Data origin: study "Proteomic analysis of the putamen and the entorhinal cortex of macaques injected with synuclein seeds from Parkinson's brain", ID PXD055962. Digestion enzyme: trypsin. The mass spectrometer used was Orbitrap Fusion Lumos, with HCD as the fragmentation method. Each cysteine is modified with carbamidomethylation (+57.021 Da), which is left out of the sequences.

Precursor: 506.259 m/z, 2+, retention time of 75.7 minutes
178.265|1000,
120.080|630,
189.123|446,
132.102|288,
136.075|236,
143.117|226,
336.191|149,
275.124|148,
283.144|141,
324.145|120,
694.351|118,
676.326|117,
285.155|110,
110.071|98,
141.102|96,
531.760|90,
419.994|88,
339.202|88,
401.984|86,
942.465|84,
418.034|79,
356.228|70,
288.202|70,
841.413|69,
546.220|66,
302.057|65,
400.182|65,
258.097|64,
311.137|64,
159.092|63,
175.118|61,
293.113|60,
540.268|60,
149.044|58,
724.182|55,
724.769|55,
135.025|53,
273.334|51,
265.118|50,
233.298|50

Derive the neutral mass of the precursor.
In daltons, 1010.503, from (m/z − 1.00728) × 2.

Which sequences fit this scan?
1. IGNVEYFGL (0.99)

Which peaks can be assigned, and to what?
imm(F) 120.080, y1+ 132.102, imm(Y) 136.075, a2+ 143.117, y2+ 189.123, internal EY-CO 265.118, internal YF-CO 283.144, b3+ 285.155, internal EY 293.113, internal YF 311.137, y3+ 336.191, internal GNVE 400.182, b6+ 676.326, y7+ 841.413

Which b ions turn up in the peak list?
b3 and b6.